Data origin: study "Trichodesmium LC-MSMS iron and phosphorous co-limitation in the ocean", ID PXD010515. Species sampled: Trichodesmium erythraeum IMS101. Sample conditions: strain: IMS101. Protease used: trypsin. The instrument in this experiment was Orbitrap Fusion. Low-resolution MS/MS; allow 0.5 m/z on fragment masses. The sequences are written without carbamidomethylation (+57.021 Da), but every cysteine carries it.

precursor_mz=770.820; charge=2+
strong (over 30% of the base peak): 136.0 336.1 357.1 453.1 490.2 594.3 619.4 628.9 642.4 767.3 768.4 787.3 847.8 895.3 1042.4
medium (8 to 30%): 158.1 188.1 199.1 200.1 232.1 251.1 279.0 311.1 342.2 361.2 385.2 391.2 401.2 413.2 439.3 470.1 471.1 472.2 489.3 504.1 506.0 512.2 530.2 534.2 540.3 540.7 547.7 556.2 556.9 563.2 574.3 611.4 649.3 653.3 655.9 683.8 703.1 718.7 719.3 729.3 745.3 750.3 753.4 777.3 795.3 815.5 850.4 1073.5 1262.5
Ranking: {"YDGYFQNYEEGR": "99%"}
Mods: none | Chemical formula: C69H89N17O24 | Theoretical neutral mass: 1539.6266 Da | Cleavages seen: 9 of 11 | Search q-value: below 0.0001 | Protein's organism: Trichodesmium erythraeum | Neutral mass: 1539.625 Da
Marked peaks:
1042.4	y8
336.1	b3
767.3	y6
895.3	y7
490.2	y4
768.4	y6 M+1
471.1	a4
653.3	y5
279.0	b2
232.1	y2
251.1	a2
1262.5	y10
361.2	y3